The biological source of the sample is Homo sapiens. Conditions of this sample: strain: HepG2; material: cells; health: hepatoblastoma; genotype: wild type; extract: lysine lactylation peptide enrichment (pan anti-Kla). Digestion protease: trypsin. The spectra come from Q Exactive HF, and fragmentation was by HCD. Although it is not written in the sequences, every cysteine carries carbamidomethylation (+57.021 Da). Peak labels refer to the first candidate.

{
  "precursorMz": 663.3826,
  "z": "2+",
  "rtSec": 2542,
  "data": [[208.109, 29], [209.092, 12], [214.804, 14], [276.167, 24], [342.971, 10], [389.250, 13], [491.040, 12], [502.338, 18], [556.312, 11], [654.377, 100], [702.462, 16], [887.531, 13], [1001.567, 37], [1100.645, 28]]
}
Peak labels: 276.167 -> y2, 389.250 -> y3, 502.338 -> y4, 702.462 -> y5, 887.531 -> y7, 1001.567 -> y9, 1100.645 -> y10, 208.109 -> b2-H2O, 209.092 -> b2-NH3, 654.377 -> prec-H2O 2+
Best match: QPVGGGQK(lac)LLTR
Probability correct: 0.90
PTMs: lactylation on K8
Chemical formula: C57H100N18O18
Calculated monoisotopic mass: 1324.7463 Da
Share of listed intensity explained: 86%
Bonds covered: 7 of 11
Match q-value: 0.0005
Organism: Homo sapiens
Stretches of unproven order: Q1-P2, G6-Q7, T11-R12